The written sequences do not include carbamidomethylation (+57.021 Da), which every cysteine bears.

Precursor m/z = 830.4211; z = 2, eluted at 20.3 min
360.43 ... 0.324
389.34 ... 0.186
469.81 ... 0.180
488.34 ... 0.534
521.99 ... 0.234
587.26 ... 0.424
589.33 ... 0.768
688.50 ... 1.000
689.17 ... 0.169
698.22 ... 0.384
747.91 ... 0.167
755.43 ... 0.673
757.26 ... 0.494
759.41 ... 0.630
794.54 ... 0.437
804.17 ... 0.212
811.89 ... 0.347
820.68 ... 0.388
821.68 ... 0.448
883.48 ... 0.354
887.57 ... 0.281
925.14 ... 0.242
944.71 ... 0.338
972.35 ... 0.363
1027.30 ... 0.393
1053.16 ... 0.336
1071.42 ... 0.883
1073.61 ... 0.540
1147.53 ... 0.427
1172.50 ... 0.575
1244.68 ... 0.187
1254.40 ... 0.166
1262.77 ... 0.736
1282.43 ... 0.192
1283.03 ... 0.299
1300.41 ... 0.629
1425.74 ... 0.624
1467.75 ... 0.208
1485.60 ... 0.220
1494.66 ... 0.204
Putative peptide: SSVDVVEGQAVTQGQR
Reliability: firm, 99%
Monoisotopic mass: 1658.8224 Da; Mass error: +3.2 ppm; Matched intensity: 56%; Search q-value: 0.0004; Neutral mass: 1658.828 Da; Peptide ends: one end was not made by the enzyme; Order taken from the database: S1-D4, T12-Q13, G14-R16
Assigned peaks: 360.43 y3 +GQR | 589.33 y5 +TQ | 688.50 y6 +V | 759.41 y7 +A | 887.57 y8 +Q | 944.71 y9 +G | 1073.61 y10 +E | 389.34 b4 | 587.26 b6 +VV | 972.35 b10 | 1071.42 b11 +V | 698.22 b7-H2O | 755.43 b8-H2O | 883.48 b9-H2O | 488.34 y4 or b5 | 1172.50 y11 or b12 | 1467.75 b15-H2O or y14-H2O | 1485.60 b15 or y14 | 821.68 precursor-H2O(2+)

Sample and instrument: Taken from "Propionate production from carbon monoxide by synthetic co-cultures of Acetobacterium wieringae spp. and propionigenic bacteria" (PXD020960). The study covers Acetobacterium wieringae and Anaerotignum neopropionicum DSM 3847. Conditions of this sample: strain: Acetobacterium wieringae strain JM + Anaerotignum neopropionicum DSM 3847; material: cell pellet; treatment: carbon monoxide with 20 mM acetate; medium: basal medium with 1 mM formate, 0.1 g/L yeast extract, 20 mM acetate, CO/N2/CO2 (50:30:20) headspace; time: day 15; extract: SDS lysate, in-gel trypsin digest; fraction: gel slice 2. Digestion: trypsin. The instrument was LTQ Orbitrap, and the fragmentation method was CID. MS2 resolution: low (0.5 m/z tolerance).